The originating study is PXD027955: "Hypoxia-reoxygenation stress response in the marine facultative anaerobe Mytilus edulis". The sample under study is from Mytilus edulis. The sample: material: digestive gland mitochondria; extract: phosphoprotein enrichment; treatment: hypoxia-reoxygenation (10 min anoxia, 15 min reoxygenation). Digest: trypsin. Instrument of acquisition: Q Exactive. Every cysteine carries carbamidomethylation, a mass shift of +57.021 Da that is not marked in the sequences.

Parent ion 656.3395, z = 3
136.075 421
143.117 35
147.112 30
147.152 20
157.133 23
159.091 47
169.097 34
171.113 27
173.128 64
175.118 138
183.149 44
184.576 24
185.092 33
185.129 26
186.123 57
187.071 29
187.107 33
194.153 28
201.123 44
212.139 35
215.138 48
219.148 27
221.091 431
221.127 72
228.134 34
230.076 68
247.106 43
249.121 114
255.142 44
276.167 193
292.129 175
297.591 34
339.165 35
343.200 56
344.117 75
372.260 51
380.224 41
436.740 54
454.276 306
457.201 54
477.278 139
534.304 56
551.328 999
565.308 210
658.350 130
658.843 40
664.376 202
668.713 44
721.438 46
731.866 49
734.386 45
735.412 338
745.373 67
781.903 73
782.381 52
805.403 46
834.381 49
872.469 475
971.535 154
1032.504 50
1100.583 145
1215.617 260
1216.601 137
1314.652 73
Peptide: YGALTFVDEVHAVGLYGR (99%)
Molecular formula: C91H135N23O26 | Calculated mass: 1965.9949 Da | Precursor error: +0.9 ppm | Explained intensity: 50% | Order taken from the database: Y1-G2, T5-V7, G14-G17
Assigned peaks: [(872.469, "y8"), (221.091, "b2"), (136.075, "imm Y"), (735.412, "y7"), (1215.617, "y11"), (565.308, "y5"), (664.376, "y6"), (292.129, "b3"), (971.535, "y9"), (1100.583, "y10"), (175.118, "y1"), (249.121, "int. TF"), (781.903, "y14^2"), (221.127, "int. TF-CO"), (436.740, "y8^2"), (215.138, "int. LT"), (734.386, "b7-H2O"), (143.117, "int. AV-CO"), (228.134, "int. AVG"), (171.113, "int. AV"), (185.129, "int. AL"), (157.133, "int. AL-CO")]